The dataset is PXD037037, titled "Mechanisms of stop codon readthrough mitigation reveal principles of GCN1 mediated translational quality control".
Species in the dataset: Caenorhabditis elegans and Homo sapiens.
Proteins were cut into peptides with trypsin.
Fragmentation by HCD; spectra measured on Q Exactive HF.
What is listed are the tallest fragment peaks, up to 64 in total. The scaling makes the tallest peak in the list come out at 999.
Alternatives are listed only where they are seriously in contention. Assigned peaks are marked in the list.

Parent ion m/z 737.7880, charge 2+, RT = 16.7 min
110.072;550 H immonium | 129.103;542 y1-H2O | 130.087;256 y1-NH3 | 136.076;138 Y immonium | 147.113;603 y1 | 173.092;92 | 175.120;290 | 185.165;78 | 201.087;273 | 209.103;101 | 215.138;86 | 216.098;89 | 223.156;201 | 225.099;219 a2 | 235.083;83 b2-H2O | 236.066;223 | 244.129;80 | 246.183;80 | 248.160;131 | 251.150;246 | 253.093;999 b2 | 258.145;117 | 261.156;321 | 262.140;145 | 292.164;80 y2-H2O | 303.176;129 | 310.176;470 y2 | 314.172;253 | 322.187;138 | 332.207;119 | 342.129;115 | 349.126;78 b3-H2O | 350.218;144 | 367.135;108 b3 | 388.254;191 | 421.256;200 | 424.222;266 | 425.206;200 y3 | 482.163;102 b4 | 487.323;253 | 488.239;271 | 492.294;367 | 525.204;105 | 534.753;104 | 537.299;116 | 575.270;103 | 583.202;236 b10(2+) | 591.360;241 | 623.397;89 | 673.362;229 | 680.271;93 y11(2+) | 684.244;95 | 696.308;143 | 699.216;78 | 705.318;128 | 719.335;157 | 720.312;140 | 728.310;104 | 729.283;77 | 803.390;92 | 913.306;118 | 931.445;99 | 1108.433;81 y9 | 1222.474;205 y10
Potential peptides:
* DHNDGN[Deamidated]C[Carbamidomethyl]HVDYK	probable
Formula: C59H83N19O24S
Error: +2.4 ppm
Backbone bonds with an ion: 7 of 11
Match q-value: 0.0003
Protein's organism: Caenorhabditis elegans
Observed mass: 1473.561 Da
Residues whose order the peaks leave open: G5-V9